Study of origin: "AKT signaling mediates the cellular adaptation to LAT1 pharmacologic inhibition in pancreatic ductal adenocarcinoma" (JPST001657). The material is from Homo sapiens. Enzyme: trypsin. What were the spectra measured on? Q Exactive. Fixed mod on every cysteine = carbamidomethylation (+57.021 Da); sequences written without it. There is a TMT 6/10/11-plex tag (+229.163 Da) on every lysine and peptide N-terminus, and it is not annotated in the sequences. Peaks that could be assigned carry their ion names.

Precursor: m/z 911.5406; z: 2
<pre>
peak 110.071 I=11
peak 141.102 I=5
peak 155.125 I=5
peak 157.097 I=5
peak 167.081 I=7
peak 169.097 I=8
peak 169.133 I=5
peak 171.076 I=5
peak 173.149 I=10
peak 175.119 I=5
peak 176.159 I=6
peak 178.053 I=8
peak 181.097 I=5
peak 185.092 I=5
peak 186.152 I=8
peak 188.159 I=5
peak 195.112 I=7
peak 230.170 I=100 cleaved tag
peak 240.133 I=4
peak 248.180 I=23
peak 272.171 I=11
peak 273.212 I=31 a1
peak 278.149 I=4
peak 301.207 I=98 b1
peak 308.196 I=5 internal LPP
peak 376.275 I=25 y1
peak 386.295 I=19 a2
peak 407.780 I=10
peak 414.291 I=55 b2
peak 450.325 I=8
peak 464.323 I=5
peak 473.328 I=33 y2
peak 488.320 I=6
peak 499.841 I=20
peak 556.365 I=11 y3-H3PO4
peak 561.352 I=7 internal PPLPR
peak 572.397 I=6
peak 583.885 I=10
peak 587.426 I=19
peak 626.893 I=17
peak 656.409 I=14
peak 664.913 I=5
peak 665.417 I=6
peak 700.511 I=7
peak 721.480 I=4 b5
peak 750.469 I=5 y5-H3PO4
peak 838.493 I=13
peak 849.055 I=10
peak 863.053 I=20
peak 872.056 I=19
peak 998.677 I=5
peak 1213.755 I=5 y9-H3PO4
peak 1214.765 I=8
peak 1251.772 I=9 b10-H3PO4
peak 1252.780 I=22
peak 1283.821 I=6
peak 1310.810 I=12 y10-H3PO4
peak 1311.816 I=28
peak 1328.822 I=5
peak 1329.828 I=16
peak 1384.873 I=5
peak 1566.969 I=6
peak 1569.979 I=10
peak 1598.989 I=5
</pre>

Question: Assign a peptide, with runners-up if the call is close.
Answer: {"ALPPLPRPPT[+79.9663]PK": "secure, 99%"}